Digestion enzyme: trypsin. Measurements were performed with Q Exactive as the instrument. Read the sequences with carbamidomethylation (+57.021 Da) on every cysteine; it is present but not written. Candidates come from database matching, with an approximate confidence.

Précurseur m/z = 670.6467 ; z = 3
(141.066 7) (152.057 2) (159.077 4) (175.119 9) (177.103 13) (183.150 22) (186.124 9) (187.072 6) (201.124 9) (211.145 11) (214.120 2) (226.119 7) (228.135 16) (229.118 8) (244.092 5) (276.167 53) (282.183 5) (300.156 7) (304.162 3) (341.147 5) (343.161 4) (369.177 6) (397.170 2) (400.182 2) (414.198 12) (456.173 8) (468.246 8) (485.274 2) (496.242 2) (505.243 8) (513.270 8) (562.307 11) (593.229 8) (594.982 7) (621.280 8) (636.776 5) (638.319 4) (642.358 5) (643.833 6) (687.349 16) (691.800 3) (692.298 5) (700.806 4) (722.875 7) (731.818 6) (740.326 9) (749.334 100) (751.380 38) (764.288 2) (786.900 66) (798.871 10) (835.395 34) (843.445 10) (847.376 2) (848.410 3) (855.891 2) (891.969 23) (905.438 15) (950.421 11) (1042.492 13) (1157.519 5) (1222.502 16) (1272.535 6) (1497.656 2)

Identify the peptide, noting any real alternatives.
ADLNVPQDDHGNITEDTR
Probability correct: 99%
Alternative assignments: none

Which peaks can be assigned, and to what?
a2 159.077, y1 175.119, internal NV-28 186.124, b2 187.072, internal DL-28 201.124, internal NV 214.120, internal PQ 226.119, internal LN 228.135, internal DL 229.118, internal QD 244.092, y2 276.167, b3 300.156, internal PQD 341.147, internal DLN 343.161, b4-17 397.170, b4 414.198, internal PQDD 456.173, a5 485.274, b5-17 496.242, b5 513.270, internal PQDDH 593.229, y5 621.280, y11^2+ 636.776, y12-18^2+ 691.800, y12-17^2+ 692.298, y12^2+ 700.806, y13-18^2+ 740.326, y13^2+ 749.334, y14^2+ 798.871, b8-18 835.395, y15-17^2+ 847.376, y7 848.410, y15^2+ 855.891, y8 905.438, b9-18 950.421, y9 1042.492, y10 1157.519, y11 1272.535, y13 1497.656

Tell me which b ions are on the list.
b2, b3, b4 and b5.

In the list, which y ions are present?
y1, y2, y5, y7, y8, y9, y10, y11, y12, y13, y14 and y15.

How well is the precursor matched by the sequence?
Since the calculated m/z is 670.6435, the error works out to +4.8 ppm.